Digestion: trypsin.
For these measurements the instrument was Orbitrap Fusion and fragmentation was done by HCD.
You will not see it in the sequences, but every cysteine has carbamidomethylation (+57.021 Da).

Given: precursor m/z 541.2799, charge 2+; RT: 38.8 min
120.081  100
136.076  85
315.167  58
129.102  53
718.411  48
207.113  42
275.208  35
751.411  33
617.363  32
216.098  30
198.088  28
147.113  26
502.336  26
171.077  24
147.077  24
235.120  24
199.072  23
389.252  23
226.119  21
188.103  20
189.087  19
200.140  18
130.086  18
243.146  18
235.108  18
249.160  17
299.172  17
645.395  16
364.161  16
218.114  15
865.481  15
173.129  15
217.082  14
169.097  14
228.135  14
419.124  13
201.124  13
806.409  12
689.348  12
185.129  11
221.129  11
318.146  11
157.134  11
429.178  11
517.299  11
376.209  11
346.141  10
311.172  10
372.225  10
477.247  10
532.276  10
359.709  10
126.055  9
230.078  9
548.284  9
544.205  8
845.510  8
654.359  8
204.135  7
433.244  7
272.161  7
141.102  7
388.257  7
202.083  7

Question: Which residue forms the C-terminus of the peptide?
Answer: K, lysine.

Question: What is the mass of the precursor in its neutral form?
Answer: That works out to 1080.545 Da: (m/z − 1.00728) × 2.

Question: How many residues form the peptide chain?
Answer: It contains 9 residues.

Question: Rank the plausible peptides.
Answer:
#1 ESFTDINKK (0.99)

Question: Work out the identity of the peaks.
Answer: 120.081: F immonium | 129.102: y1-H2O | 130.086: y1-NH3 | 147.113: y1 | 189.087: a2 | 199.072: b2-H2O | 217.082: b2 | 275.208: y2 | 346.141: b3-H2O | 359.709: y6^2 | 372.225: y3-NH3 | 389.252: y3 | 433.244: y7^2 | 502.336: y4 | 532.276: parent-H2O^2 | 617.363: y5 | 718.411: y6 | 865.481: y7

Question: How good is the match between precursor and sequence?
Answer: From the calculated m/z, 541.2798, an error of +0.1 ppm follows.

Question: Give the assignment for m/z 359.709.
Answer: m/z 359.709 represents y6^2, namely the last 6 residues (TDINKK), charge 2+.

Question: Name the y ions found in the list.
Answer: y1, y2, y3, y4, y5, y6 and y7.

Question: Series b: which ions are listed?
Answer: b2.